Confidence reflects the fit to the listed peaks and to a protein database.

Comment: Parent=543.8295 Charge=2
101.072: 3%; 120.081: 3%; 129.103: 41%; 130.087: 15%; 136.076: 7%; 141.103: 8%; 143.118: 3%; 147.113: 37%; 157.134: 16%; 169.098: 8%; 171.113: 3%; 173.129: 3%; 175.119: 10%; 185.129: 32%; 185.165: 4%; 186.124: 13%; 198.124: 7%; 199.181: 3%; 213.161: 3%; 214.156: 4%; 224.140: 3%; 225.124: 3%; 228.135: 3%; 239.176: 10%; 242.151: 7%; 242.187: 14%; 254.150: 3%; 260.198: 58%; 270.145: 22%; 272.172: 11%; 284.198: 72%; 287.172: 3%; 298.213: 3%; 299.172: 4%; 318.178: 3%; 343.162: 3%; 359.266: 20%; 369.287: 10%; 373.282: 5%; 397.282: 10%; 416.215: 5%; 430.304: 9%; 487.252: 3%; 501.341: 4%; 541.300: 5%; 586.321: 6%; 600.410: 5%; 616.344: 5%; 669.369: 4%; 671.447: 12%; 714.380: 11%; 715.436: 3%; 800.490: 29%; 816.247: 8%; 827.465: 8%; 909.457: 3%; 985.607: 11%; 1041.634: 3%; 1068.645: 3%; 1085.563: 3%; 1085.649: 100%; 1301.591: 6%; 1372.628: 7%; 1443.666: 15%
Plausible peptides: {"TK[Carbamidomethyl]EAVQLLK": "fairly confident, 90%"}
Monoisotopic mass: 1085.6445 Da | Explained intensity: 39% | Backbone bonds with an ion: 8 of 8 | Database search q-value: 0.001 | Protein's organism: Mus musculus | Observed mass: 1085.644 Da | Stretches of unproven order: none
Peak identities: 147.113: y1, 260.198: y2, 373.282: y3, 501.341: y4, 600.410: y5, 671.447: y6, 800.490: y7, 985.607: y8, 287.172: b2, 416.215: b3, 487.252: b4, 586.321: b5, 714.380: b6, 827.465: b7, 129.103: y1-H2O, 130.087: y1-NH3, 242.187: y2-H2O, 270.145: b2-NH3, 299.172: internal AVQ, 101.072: imm Q

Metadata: Sample species: Mus musculus. Proteolysis was carried out with trypsin. Analysis was carried out on Q Exactive HF. Where isotope peaks gave a fragment's charge, it was converted to its singly charged m/z.